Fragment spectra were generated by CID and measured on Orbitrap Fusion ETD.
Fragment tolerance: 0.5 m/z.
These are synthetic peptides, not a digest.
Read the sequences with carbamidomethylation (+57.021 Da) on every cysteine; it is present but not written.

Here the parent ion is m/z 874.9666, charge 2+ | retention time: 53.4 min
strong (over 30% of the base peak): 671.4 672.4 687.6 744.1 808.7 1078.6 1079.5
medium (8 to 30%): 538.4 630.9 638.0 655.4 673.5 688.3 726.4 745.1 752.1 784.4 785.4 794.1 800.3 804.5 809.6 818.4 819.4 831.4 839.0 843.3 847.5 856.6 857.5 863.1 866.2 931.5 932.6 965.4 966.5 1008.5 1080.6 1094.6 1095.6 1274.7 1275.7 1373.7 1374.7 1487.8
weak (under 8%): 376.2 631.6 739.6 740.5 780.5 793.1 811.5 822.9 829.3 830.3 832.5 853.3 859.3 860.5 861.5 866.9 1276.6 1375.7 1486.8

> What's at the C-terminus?
Aspartate, D.

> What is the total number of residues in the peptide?
A total of 14 residues.

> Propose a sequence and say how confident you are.
RQQELYFLPVVIED (high, 99%)

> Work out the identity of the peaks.
376.2: y3, 671.4: y6, 784.4: y7, 931.5: y8, 1094.6: y9, 655.4: b5, 818.4: b6, 965.4: b7, 1078.6: b8, 1274.7: b10, 638.0: b10^2+, 1373.7: b11, 687.6: b11^2+, 1486.8: b12, 744.1: b12^2+, 808.7: b13^2+, 800.3: b6-18, 866.2: parent-18^2+, 672.4: y6 isotope, 785.4: y7 isotope, 819.4: b6 isotope, 932.6: y8 isotope, 966.5: b7 isotope, 1079.5: b8 isotope, 1275.7: b10 isotope, 1374.7: b11 isotope